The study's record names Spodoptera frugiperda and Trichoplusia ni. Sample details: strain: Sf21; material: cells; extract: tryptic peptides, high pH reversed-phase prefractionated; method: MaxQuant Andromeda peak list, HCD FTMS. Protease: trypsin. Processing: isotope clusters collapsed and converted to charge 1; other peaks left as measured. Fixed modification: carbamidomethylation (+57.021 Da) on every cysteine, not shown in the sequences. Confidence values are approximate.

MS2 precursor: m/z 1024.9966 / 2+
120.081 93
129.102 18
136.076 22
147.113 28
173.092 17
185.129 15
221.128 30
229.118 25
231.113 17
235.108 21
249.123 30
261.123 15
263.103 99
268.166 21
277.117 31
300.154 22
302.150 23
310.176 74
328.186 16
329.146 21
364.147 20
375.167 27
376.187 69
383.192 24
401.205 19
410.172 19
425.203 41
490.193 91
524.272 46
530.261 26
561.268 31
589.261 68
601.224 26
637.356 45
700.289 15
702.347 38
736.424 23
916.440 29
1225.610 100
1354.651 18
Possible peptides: {"FDLATFEPYNDVIVDYK": "99%"}
Mods: none | Formula: C97H137N19O30 | Monoisotopic mass: 2047.9779 Da | Error: +0.4 ppm | Bond coverage: 10 of 16
Peak identities:
Imm-F	120.081
y1-H2O	129.102
Imm-Y	136.076
y1	147.113
internal AT	173.092
internal LA	185.129
internal TF-CO	221.128
internal DL	229.118
internal TF-H2O	231.113
a2	235.108
internal TF	249.123
internal PY	261.123
b2	263.103
internal FE	277.117
internal DLA	300.154
y2	310.176
internal DVI	328.186
internal NDV	329.146
internal PYN	375.167
b3	376.187
internal DLAT	401.205
y3	425.203
internal PYND	490.193
y4	524.272
b5-H2O	530.261
internal PYNDV	589.261
y5	637.356
internal PYNDVI	702.347
y6	736.424
y10	1225.610
y11	1354.651